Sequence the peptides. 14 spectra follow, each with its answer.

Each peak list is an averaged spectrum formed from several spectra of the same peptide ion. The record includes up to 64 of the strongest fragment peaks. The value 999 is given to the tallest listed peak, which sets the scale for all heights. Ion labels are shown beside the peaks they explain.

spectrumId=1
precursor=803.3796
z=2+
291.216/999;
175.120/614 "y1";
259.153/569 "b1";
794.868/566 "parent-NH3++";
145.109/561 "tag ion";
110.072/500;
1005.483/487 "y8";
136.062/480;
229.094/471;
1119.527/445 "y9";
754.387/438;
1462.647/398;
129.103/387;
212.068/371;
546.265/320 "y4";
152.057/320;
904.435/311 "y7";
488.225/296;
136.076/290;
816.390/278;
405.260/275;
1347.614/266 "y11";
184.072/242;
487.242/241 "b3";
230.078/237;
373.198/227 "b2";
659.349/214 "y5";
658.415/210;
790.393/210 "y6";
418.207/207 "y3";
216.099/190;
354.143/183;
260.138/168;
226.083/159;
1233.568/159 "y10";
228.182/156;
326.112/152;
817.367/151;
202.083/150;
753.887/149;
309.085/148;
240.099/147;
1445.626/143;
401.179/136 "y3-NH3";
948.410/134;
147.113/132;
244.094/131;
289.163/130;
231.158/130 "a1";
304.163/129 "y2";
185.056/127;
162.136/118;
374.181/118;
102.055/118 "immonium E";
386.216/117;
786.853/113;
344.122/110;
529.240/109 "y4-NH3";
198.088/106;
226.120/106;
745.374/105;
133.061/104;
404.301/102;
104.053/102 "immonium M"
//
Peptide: [+144.1021]-NNNNTNMIQNER
Conf.: 99%
Chemical formula: C59[13C]3H104N23[15N]O24S
Calculated mass: 1604.7447 Da
Backbone bonds with an ion: 11 of 11
Stretches of unproven order: none

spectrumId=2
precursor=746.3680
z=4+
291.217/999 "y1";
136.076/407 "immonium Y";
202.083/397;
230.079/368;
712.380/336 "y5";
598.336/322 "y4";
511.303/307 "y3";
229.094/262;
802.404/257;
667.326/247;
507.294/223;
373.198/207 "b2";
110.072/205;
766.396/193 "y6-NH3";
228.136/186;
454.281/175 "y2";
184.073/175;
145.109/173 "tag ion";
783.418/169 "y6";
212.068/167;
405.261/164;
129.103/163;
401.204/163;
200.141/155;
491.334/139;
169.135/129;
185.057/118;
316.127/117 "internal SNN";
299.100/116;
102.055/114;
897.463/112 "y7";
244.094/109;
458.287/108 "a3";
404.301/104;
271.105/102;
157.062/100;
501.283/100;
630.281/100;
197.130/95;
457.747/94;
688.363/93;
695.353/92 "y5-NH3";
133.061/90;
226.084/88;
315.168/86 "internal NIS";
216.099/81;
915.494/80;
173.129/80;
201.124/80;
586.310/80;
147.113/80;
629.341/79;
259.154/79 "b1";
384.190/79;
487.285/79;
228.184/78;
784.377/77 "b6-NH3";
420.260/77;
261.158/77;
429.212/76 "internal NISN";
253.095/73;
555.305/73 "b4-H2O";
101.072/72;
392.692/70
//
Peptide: [+144.1021]-NNISNNINSSINSNINNNNANSGYK[+144.1021]
Conf.: 90%
Chemical formula: C115[13C]6H196N40[15N]2O46
Calculated mass: 2981.4431 Da
Backbone bonds with an ion: 9 of 24
Stretches of unproven order: I3-N18

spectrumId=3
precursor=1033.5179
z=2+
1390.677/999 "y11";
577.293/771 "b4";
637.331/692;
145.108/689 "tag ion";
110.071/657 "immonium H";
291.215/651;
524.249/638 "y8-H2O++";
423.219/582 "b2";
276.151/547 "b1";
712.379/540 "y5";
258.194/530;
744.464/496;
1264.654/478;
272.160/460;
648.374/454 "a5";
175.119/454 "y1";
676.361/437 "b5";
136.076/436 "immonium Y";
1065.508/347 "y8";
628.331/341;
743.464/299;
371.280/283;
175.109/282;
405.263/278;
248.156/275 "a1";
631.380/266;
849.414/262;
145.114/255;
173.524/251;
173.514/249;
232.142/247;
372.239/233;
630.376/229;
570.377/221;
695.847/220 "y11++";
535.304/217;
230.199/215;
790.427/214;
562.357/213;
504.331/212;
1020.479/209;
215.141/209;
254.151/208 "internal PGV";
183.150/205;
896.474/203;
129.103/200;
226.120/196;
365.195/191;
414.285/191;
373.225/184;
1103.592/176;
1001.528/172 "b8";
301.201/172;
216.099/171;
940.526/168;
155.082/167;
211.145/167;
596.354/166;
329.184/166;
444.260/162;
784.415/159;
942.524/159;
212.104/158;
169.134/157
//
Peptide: [+144.1021]-MFPGVPLDTHDVFQYR
Conf.: 90%
Chemical formula: C93[13C]3H140N23[15N]O25S
Calculated mass: 2065.0213 Da
Backbone bonds with an ion: 7 of 15
Stretches of unproven order: P3-G4, P6-D8, T9-D11, V12-Y15

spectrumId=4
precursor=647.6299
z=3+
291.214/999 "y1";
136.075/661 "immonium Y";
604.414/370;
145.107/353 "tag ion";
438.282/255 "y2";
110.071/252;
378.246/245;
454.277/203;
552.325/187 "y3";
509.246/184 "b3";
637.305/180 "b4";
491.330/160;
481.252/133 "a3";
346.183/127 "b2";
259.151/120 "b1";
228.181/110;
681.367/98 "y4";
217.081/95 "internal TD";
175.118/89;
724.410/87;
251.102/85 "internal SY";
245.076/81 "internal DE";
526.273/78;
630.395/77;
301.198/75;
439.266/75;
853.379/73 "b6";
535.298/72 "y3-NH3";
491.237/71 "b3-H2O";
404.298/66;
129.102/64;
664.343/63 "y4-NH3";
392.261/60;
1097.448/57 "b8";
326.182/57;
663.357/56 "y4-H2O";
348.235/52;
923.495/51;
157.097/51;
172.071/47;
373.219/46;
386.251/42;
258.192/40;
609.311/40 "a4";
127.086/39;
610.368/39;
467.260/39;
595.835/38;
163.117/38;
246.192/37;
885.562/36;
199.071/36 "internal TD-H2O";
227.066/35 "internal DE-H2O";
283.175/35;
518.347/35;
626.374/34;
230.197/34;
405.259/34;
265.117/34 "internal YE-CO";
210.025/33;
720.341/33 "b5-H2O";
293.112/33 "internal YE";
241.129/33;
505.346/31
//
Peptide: [+144.1021]-NSYQTDEDYENFK[+144.1021]
Conf.: 99%
Chemical formula: C79[13C]6H121N19[15N]2O31
Calculated mass: 1939.8679 Da
Backbone bonds with an ion: 10 of 12
Stretches of unproven order: T5-D6, E7-D8

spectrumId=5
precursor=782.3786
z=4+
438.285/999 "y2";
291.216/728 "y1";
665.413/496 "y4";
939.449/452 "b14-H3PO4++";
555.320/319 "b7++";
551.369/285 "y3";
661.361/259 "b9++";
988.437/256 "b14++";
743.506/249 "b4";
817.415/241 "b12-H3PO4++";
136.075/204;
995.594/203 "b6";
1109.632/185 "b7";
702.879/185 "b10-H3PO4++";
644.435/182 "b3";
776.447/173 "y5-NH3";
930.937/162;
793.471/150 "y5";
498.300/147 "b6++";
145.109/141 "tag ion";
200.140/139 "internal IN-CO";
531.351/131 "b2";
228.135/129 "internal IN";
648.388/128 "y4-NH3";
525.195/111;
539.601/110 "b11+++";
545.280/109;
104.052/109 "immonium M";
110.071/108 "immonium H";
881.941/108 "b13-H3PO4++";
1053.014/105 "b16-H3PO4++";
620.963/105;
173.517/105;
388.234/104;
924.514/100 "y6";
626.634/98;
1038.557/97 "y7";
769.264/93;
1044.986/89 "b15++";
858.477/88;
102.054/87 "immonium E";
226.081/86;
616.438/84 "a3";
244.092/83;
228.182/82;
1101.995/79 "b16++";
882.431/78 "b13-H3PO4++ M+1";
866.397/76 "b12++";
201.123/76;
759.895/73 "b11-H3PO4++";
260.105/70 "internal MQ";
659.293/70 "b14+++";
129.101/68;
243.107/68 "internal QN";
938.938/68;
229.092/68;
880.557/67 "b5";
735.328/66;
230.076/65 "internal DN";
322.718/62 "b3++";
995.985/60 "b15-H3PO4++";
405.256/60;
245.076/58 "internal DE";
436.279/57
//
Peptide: [+144.1021]-NK[+144.1021]IVHDNPDT[+79.9663]NDEDINMQNLFK[+144.1021]
Conf.: 99%
Chemical formula: C122[13C]9H209N35[15N]3O46PS
Calculated mass: 3125.4854 Da
Backbone bonds with an ion: 17 of 21
Stretches of unproven order: N1-K2, P8-D9, T10-N11, E13-D14

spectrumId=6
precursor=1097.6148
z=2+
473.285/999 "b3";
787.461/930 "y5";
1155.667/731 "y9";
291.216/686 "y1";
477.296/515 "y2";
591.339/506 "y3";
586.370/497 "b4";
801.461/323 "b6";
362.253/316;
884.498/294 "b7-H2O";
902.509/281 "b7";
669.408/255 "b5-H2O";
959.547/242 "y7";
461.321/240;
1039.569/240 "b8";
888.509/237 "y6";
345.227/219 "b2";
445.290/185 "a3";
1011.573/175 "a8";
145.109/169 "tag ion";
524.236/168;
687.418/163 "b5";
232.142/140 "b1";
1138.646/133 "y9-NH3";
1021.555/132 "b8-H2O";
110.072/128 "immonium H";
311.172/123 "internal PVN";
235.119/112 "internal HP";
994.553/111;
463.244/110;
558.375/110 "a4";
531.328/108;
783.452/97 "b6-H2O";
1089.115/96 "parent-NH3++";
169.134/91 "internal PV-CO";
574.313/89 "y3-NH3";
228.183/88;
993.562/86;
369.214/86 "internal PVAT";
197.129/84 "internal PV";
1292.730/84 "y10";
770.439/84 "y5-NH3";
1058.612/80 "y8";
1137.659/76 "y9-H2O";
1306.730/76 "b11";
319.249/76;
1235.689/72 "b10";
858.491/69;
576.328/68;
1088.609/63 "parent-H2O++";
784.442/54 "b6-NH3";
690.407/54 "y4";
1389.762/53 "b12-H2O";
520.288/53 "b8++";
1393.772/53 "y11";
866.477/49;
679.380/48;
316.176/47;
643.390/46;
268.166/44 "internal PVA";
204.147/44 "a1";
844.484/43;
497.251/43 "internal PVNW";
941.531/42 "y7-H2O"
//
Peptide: [+144.1021]-SLQLTNTHPVATPVNWK[+144.1021]
Conf.: 99%
Chemical formula: C94[13C]6H160N26[15N]2O27
Calculated mass: 2193.2150 Da
Backbone bonds with an ion: 16 of 16
Stretches of unproven order: none

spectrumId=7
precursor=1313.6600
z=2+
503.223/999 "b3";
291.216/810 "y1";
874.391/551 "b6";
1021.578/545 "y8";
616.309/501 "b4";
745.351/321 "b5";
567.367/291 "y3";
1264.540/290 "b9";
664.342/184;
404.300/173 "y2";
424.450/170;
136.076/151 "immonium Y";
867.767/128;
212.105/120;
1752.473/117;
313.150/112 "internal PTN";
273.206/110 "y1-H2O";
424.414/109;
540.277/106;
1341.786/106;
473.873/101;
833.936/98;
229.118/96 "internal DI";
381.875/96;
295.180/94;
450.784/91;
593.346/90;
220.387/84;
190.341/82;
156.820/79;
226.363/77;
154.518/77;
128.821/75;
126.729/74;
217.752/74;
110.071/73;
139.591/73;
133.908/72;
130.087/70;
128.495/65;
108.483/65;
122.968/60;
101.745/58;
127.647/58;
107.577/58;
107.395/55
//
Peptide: [+144.1021]-NEDIEEFQDVIEPTNAAYIK[+144.1021]
Conf.: 90%
Chemical formula: C111[13C]6H180N26[15N]2O40
Calculated mass: 2625.3054 Da
Backbone bonds with an ion: 9 of 19
Stretches of unproven order: N1-D3, F7-D9, V10-E12, P13-A17

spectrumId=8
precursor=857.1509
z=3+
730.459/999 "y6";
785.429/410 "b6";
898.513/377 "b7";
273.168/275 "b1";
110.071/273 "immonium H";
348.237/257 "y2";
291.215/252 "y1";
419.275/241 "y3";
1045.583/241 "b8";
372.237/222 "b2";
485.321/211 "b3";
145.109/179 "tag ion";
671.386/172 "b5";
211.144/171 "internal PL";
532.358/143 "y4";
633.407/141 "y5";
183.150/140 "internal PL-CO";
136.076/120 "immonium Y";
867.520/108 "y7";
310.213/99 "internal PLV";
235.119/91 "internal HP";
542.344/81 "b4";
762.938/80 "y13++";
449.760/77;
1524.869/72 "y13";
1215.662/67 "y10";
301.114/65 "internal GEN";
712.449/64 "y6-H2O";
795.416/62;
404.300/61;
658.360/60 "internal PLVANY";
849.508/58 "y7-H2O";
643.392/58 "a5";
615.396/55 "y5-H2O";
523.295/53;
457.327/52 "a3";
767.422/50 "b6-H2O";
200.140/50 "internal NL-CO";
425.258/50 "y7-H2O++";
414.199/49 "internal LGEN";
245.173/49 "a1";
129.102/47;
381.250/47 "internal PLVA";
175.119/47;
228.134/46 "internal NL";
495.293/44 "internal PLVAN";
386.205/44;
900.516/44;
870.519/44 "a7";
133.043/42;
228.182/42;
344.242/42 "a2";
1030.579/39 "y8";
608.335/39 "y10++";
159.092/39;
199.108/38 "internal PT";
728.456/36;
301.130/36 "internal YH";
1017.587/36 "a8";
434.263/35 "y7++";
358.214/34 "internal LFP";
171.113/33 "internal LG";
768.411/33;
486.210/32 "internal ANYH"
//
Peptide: [+144.1021]-QVLGENLFPLVANYHPTLAGK[+144.1021]
Conf.: 99%
Chemical formula: C114[13C]6H189N29[15N]2O31
Calculated mass: 2568.4308 Da
Backbone bonds with an ion: 17 of 20
Stretches of unproven order: P9-V11, A12-N13

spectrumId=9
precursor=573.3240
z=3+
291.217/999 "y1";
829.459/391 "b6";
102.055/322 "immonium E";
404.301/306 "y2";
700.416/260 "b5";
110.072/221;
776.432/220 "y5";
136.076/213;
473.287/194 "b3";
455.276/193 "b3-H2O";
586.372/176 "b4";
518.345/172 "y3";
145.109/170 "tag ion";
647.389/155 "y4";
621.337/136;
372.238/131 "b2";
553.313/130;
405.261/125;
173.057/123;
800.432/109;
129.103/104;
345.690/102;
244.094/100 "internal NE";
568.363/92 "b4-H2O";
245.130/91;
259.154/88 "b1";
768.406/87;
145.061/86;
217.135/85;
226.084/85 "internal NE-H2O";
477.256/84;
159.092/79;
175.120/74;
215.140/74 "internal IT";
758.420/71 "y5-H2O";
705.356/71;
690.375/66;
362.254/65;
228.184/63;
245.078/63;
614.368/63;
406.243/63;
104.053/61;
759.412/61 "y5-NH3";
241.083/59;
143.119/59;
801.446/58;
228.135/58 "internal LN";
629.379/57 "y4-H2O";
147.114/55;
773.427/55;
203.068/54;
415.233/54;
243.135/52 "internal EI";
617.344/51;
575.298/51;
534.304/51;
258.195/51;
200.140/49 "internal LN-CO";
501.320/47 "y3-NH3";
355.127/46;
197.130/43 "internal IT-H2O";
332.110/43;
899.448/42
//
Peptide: [+144.1021]-NITLNEIEENIK[+144.1021]
Conf.: 99%
Chemical formula: C69[13C]6H128N18[15N]2O25
Calculated mass: 1716.9501 Da
Backbone bonds with an ion: 11 of 11
Stretches of unproven order: none

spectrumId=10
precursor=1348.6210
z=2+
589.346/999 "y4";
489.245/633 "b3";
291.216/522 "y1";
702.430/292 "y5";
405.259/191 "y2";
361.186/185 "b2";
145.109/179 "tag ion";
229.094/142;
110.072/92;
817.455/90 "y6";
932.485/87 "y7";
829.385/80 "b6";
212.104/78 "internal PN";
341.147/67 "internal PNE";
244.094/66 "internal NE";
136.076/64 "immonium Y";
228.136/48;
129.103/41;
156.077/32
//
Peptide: [+144.1021]-SEQPNENGNENYMIDDLPSNK[+144.1021]
Conf.: 90%
Chemical formula: C106[13C]6H174N30[15N]2O43S
Calculated mass: 2695.2275 Da
Backbone bonds with an ion: 9 of 20
Stretches of unproven order: S1-E2, P4-E6, N7-I14, P18-S19

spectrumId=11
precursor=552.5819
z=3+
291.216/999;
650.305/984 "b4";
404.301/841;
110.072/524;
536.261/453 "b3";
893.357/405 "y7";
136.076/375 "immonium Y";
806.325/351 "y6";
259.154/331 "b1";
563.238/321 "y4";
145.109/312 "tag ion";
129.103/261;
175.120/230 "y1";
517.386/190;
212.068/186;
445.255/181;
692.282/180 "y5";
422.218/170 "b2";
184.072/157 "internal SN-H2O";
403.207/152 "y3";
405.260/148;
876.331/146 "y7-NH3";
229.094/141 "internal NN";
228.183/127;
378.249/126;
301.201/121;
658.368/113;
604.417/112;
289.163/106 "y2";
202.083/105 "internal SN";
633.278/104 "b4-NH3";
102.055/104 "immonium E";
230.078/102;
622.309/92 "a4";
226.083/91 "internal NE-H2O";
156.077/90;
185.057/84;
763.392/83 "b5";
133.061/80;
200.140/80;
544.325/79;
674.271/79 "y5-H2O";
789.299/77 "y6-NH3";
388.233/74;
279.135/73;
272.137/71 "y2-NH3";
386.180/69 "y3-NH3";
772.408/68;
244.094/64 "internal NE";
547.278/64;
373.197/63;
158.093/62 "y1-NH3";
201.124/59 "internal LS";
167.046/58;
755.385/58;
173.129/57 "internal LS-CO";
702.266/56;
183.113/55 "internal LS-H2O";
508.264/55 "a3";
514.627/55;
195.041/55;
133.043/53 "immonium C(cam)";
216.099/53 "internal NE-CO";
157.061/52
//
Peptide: [+144.1021]-NYNNLSNEC[+57.0215]NNR
Conf.: 99%
Chemical formula: C62[13C]3H102N23[15N]O25S
Calculated mass: 1654.7240 Da
Backbone bonds with an ion: 11 of 11
Stretches of unproven order: none

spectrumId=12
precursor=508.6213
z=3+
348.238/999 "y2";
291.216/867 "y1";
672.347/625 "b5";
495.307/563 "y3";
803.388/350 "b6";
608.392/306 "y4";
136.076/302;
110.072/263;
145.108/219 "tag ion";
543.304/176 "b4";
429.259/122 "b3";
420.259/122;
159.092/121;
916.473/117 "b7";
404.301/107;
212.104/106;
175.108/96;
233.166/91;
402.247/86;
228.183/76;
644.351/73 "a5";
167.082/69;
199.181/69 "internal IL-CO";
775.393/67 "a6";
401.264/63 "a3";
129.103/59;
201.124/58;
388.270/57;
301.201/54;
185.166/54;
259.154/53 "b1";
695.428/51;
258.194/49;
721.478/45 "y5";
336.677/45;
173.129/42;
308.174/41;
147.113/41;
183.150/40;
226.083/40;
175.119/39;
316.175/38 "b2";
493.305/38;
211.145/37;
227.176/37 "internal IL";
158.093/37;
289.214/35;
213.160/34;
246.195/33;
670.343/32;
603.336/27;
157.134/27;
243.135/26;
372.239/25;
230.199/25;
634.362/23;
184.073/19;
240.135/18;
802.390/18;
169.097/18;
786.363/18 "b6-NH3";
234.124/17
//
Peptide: [+144.1021]-NGINEMILFGK[+144.1021]
Conf.: 99%
Chemical formula: C63[13C]6H114N16[15N]2O18S
Calculated mass: 1522.8421 Da
Backbone bonds with an ion: 10 of 10
Stretches of unproven order: none

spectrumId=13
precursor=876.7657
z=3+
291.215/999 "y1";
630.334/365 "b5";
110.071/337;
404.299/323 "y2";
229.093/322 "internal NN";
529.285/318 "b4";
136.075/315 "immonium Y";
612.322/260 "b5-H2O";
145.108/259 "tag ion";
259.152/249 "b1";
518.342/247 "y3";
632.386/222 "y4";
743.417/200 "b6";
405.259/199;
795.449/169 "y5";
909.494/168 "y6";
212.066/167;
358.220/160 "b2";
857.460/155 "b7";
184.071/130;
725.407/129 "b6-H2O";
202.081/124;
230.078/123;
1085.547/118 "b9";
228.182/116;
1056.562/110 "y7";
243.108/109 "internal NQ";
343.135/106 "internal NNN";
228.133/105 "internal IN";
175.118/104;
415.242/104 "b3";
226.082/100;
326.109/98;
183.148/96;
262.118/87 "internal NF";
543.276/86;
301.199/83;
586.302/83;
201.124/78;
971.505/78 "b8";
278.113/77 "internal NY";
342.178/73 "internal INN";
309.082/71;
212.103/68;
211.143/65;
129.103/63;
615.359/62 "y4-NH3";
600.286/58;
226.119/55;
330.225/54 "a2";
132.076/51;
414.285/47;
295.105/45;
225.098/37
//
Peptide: [+144.1021]-NVGNTINNNMNQNFNYNNIK[+144.1021]
Conf.: 99%
Chemical formula: C105[13C]6H174N34[15N]2O36S
Calculated mass: 2627.2754 Da
Backbone bonds with an ion: 16 of 19
Stretches of unproven order: M10-N13

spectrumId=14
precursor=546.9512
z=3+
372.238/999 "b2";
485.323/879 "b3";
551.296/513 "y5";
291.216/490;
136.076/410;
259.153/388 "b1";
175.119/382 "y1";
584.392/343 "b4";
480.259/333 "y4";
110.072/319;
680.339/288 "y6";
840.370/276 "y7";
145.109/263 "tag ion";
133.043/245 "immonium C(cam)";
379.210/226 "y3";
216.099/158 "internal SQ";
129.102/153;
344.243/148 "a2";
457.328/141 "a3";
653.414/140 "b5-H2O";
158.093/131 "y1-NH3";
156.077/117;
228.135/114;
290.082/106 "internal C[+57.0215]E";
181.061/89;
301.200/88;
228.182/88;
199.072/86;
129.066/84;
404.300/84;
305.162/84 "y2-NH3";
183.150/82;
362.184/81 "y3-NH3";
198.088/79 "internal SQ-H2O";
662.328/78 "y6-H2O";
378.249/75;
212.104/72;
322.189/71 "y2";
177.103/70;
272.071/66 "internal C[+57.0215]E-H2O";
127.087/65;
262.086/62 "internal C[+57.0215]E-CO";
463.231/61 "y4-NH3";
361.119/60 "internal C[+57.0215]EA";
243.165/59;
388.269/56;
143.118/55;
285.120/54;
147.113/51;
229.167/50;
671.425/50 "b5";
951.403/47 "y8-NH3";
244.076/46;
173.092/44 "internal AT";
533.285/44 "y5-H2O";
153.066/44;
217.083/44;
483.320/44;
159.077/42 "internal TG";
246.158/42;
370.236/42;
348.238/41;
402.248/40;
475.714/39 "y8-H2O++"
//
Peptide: [+144.1021]-NIIVSQC[+57.0215]EATGFR
Conf.: 99%
Chemical formula: C67[13C]3H115N20[15N]O22S
Calculated mass: 1637.8317 Da
Backbone bonds with an ion: 12 of 12
Stretches of unproven order: none

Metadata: Source organism: Plasmodium falciparum. Frag. method: HCD.